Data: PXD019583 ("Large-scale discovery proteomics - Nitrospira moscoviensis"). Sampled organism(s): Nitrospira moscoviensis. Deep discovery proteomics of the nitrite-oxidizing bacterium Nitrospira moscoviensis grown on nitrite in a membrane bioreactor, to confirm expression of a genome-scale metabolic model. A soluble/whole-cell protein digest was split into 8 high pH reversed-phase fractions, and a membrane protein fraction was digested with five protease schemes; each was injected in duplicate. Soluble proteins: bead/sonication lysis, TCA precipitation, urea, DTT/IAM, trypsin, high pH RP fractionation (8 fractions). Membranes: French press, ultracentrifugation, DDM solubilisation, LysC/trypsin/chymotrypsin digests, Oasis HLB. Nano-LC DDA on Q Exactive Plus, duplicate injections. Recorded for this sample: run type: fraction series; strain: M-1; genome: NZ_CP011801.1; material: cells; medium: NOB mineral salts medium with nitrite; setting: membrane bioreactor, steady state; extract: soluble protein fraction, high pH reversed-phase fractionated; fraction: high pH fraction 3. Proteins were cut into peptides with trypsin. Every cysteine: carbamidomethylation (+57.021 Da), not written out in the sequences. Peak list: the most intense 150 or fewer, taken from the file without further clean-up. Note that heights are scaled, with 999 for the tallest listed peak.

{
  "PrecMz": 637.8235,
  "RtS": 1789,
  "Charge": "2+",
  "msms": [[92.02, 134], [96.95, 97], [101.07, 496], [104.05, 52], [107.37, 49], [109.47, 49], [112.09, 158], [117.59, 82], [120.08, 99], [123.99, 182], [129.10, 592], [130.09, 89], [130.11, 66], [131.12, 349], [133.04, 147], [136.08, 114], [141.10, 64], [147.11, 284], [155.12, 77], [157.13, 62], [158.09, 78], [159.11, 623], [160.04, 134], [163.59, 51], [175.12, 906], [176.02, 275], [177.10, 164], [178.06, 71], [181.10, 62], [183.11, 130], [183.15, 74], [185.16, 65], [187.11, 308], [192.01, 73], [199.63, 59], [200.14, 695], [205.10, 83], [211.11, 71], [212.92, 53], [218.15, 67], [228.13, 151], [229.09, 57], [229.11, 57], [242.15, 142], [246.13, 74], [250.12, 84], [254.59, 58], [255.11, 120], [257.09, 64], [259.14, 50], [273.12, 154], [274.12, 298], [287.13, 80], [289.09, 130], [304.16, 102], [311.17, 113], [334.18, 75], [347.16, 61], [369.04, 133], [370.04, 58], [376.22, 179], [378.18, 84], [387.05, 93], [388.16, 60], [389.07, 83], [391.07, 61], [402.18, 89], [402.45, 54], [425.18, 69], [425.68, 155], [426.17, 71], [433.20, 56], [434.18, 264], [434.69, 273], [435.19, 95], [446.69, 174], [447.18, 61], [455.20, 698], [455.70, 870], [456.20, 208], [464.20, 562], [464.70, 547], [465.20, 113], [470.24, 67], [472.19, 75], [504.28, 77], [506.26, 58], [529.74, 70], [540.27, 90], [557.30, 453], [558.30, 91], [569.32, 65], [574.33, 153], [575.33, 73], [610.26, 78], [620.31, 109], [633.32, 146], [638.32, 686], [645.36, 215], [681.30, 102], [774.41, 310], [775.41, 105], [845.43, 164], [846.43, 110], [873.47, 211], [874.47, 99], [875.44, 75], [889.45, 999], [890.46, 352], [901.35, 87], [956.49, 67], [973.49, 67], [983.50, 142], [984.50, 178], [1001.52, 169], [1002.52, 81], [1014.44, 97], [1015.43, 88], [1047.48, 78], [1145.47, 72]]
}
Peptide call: LCQVEAGQTLR
P(correct): 90%
PTMs: only the fixed ones | Elemental formula: C52H91N17O18S | Intensity explained: 22% | From protein: PDZ domain-containing protein (NITMOv2_3593, A0A0K2GGA6) | Position in protein: 380-390 | Species: Nitrospira moscoviensis | Measured neutral mass: 1273.632 Da
Identified fragments: 175.12 = y1, 574.33 = y5, 645.36 = y6, 774.41 = y7, 873.47 = y8, 1001.52 = y9, 274.12 = b2, 402.18 = b3, 158.09 = y1-NH3, 557.30 = y5-NH3, 983.50 = y9-H2O, 984.50 = y9-NH3, 246.13 = a2, 101.07 = immonium Q, 112.09 = immonium R-NH3, 133.04 = immonium C(cam), 575.33 = y5 iso1, 775.41 = y7 iso1, 874.47 = y8 iso1, 1002.52 = y9 iso1